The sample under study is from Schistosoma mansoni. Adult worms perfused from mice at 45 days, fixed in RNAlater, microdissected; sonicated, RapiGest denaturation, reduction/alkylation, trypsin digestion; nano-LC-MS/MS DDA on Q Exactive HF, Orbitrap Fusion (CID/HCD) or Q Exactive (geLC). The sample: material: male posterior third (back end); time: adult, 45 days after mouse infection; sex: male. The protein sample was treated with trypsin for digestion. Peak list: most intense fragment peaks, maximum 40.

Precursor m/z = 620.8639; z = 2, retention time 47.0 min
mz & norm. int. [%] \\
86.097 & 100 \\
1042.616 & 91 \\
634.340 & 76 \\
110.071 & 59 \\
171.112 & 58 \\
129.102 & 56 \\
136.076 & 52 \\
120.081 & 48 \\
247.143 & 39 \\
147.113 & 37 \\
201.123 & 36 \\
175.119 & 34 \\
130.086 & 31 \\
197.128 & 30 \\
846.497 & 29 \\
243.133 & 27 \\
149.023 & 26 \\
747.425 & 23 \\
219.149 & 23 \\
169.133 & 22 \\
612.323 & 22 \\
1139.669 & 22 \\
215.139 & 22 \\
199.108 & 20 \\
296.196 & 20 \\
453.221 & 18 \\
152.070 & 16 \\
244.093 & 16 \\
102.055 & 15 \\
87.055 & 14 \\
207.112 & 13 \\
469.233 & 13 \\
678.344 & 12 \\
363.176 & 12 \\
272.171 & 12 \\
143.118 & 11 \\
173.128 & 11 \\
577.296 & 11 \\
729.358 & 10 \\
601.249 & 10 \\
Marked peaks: y1 +R (175.12), y2 +P (272.17), y5 +PHQ (634.34), y6 +I (747.43), y7 +V (846.50), y9 +PV (1042.62), y10 +P (1139.67), b2 +TP (199.11), a2 (171.11), internal PV-CO (169.13), internal PV (197.13), internal PVV (296.20), internal PHQ (363.18), imm. L/I (86.10), imm. H (110.07)
ID: TPPVVIPHQPR, probability 0.99
Mods: none; Chemical formula: C57H93N17O14; Calculated mass: 1239.7088 Da; Precursor error: +3.6 ppm; Bonds covered: 7 of 10; Source protein: Lipase maturation factor (A0A3Q0KDM3); Position in protein: 473-483; Taxon: Schistosoma mansoni; Residues the ladder does not order: P3-V4, P7-Q9